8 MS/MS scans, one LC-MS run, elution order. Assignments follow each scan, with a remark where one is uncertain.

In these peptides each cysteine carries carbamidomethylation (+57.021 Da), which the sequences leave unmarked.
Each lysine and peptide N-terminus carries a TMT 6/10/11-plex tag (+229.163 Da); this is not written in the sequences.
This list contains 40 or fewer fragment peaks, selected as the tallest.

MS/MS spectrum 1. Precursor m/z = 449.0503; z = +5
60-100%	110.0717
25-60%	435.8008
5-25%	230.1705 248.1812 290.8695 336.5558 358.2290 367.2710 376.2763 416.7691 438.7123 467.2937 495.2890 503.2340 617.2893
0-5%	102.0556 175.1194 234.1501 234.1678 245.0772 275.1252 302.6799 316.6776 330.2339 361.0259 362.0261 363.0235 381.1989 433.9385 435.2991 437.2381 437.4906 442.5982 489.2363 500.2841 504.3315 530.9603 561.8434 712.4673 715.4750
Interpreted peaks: 102.0556 [imm E], 110.0717 [imm H], 230.1705 [cleaved tag], 245.0772 [int. ED], 275.1252 [int. HH], 290.8695 [y3+++], 316.6776 [b3++], 330.2339 [a1], 336.5558 [y4+++], 358.2290 [b1], 367.2710 [y2++], 376.2763 [y1], 381.1989 [b4++], 435.8008 [y3++], 438.7123 [b5++], 467.2937 [a2], 495.2890 [b2], 503.2340 [b6++], 504.3315 [y4++], 561.8434 [y5++], 617.2893 [b8++]
Match: QHHEDEIDHHKK picked at isotope +1
How sure: confident, 99%
Modified residues: only the fixed ones | Bond coverage: 11 of 11 | Taxon: Oreochromis niloticus | Order not fixed by the main ion series: none

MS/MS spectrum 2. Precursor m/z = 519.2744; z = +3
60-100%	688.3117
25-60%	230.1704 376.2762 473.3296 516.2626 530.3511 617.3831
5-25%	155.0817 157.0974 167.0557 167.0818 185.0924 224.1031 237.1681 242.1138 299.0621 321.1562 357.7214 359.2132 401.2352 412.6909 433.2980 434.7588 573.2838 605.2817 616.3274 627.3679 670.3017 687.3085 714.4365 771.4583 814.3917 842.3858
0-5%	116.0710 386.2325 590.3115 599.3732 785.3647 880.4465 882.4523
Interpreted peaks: 155.0817 [int. PG], 157.0974 [int. PS-CO], 167.0818 [int. PS-H2O], 185.0924 [int. PS], 224.1031 [int. GPS-H2O], 230.1704 [cleaved tag], 237.1681 [y2++], 242.1138 [int. GPS], 357.7214 [y5++], 376.2762 [y1], 386.2325 [y6++], 401.2352 [b2], 434.7588 [y7++], 473.3296 [y2], 516.2626 [b3], 530.3511 [y3], 573.2838 [b4], 599.3732 [y4-H2O], 617.3831 [y4], 670.3017 [b5-H2O], 688.3117 [b5], 714.4365 [y5], 771.4583 [y6], 785.3647 [b6], 814.3917 [a7], 842.3858 [b7]
Match: GNN[Deamidated]GDPGPSGPK
How sure: confident, 98%
Modified residues: deamidation on N3 | Bond coverage: 10 of 11 | Order not fixed by the main ion series: G1-N2

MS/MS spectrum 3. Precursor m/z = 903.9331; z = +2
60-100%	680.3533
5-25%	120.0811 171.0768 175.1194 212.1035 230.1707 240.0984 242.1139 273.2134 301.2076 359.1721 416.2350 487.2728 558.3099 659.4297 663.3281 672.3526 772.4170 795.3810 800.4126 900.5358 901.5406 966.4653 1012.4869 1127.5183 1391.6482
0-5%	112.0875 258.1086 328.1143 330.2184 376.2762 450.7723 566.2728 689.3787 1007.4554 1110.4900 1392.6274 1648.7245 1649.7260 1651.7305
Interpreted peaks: 112.0875 [imm R-NH3], 120.0811 [imm F], 175.1194 [y1], 212.1035 [int. PN], 230.1707 [cleaved tag], 258.1086 [int. DAA], 273.2134 [a1], 301.2076 [b1], 328.1143 [int. PDD], 359.1721 [int. PNF], 416.2350 [b2], 487.2728 [b3], 558.3099 [b4], 566.2728 [y4-NH3], 663.3281 [y5-NH3], 672.3526 [b5], 680.3533 [y5], 772.4170 [a6], 795.3810 [y6], 800.4126 [b6], 1007.4554 [y8], 1012.4869 [b8], 1110.4900 [b9-NH3], 1127.5183 [b9], 1391.6482 [y12]
Match: ADAANQPDDPNFFR
How sure: confident, 99%
Modified residues: only the fixed ones | Bond coverage: 9 of 13 | Taxon: Oreochromis niloticus | Termini: one end was not made by the enzyme | Order not fixed by the main ion series: P7-D8, P10-F13

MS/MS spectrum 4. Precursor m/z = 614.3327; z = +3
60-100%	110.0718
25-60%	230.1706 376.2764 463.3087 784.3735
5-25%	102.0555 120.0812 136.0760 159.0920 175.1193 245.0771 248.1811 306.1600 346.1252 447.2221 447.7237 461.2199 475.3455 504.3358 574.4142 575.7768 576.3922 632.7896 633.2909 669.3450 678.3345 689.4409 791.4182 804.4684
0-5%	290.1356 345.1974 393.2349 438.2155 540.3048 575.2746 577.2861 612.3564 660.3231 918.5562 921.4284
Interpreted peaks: 102.0555 [imm E], 110.0718 [imm H], 120.0812 [imm F], 136.0760 [imm Y], 230.1706 [cleaved tag], 245.0771 [int. ED], 376.2764 [y1], 393.2349 [b1], 461.2199 [b5++], 475.3455 [y2], 540.3048 [b2], 574.4142 [y3], 575.2746 [b7++], 575.7768 [b7++ isotope], 632.7896 [b8++], 633.2909 [b8++ isotope], 669.3450 [b3], 689.4409 [y4], 784.3735 [b4], 804.4684 [y5], 921.4284 [b5]
Match: YFEDHIDDVVK picked at isotope +3
How sure: confident, 99%
Modified residues: only the fixed ones | Bond coverage: 10 of 10 | Taxon: Oreochromis niloticus | Order not fixed by the main ion series: none

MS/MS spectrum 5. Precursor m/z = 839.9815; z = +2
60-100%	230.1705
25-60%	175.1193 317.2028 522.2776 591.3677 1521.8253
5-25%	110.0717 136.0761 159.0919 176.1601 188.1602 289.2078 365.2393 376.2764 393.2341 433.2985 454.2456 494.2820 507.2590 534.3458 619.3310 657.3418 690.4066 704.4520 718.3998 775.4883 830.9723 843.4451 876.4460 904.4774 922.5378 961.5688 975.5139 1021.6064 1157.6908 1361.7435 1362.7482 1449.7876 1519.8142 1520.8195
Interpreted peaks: 136.0761 [imm Y], 175.1193 [y1], 230.1705 [cleaved tag], 289.2078 [a1], 317.2028 [b1], 657.3418 [b4], 843.4451 [b6], 922.5378 [y8], 1021.6064 [y9], 1361.7435 [y12], 1362.7482 [y12 isotope]
Match: SPQDVSLYGTLLR picked at isotope +1
How sure: leaning, 65%

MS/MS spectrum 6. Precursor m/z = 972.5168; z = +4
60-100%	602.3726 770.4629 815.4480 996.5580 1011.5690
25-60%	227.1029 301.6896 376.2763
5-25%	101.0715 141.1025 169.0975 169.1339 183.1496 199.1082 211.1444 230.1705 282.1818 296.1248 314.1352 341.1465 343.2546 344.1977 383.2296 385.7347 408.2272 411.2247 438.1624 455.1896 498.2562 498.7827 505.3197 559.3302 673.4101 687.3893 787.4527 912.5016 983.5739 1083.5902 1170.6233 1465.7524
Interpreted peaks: 101.0715 [imm Q], 141.1025 [int. PA-CO], 169.0975 [int. PA], 183.1496 [int. PL-CO], 199.1082 [int. TP], 211.1444 [int. PL], 227.1029 [int. PE], 230.1705 [cleaved tag], 282.1818 [int. PLA], 296.1248 [int. PES-H2O], 301.6896 [y3++], 314.1352 [int. PES], 341.1465 [int. PEN], 343.2546 [b1], 376.2763 [y1], 383.2296 [int. TPLA], 385.7347 [y5++], 411.2247 [int. PLAE], 455.1896 [int. PENN], 498.2562 [int. PESLA], 498.7827 [y7++], 505.3197 [y2], 559.3302 [b3], 602.3726 [y3], 673.4101 [y4], 687.3893 [b4], 770.4629 [y5], 787.4527 [a5], 815.4480 [b5], 912.5016 [b6], 983.5739 [a7], 996.5580 [y7], 1011.5690 [b7], 1083.5902 [y8], 1170.6233 [y9], 1465.7524 [b11]
Match: ISEQQPVPENNPESLALQTPLAESSPEPAPEK picked at isotope +2
How sure: fairly confident, 90%
Modified residues: only the fixed ones | Bond coverage: 15 of 31 | Taxon: Oreochromis niloticus | Order not fixed by the main ion series: S2-E3, P8-N11, P12-E23, P26-E27

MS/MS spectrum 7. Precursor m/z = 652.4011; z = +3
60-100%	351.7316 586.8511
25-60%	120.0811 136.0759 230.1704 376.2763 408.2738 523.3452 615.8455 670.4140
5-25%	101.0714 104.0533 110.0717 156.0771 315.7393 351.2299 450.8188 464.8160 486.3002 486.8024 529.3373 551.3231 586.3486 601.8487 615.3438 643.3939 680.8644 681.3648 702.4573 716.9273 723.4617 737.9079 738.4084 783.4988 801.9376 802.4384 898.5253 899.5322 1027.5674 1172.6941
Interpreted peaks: 120.0811 [imm F], 230.1704 [cleaved tag], 351.7316 [b2++], 376.2763 [y1], 408.2738 [b3++], 464.8160 [b4++], 523.3452 [y2], 529.3373 [b5++], 586.8511 [b6++], 643.3939 [b7++], 670.4140 [y3], 702.4573 [b2], 716.9273 [b8++], 783.4988 [y4], 898.5253 [y5], 1027.5674 [y6], 1172.6941 [b6]
Match: KDIIEDIFFK
How sure: confident, 99%
Modified residues: only the fixed ones | Bond coverage: 8 of 9 | Taxon: Oreochromis niloticus | Termini: one end was not made by the enzyme | Order not fixed by the main ion series: K1-D2

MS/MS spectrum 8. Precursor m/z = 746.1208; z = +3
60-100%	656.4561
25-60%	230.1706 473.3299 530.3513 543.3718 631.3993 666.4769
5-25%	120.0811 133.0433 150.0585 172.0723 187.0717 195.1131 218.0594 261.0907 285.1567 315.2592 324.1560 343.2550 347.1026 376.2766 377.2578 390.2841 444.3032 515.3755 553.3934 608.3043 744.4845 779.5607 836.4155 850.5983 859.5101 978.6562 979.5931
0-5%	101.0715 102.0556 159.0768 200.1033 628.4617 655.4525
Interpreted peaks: 102.0556 [imm E], 159.0768 [int. TG], 172.0723 [int. GN], 195.1131 [int. PP], 230.1706 [cleaved tag], 285.1567 [int. LGN], 315.2592 [a1], 324.1560 [int. PPE], 343.2550 [b1], 376.2766 [y1], 444.3032 [b2], 473.3299 [y2], 515.3755 [a3], 530.3513 [y3], 543.3718 [b3], 608.3043 [int. PPELGN], 628.4617 [a4], 631.3993 [y4], 656.4561 [b4], 744.4845 [y5], 859.5101 [y6]
Match: LTVLPPELGNLDLTGPK picked at isotope +1
How sure: confident, 99%
Modified residues: only the fixed ones | Bond coverage: 10 of 16 | Taxon: Oreochromis niloticus | Order not fixed by the main ion series: P5-L11

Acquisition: The sample derives from Oreochromis niloticus niloticus. The sample: fraction: 5. Digestion was done with trypsin. Fragmentation by HCD; spectra measured on Q Exactive.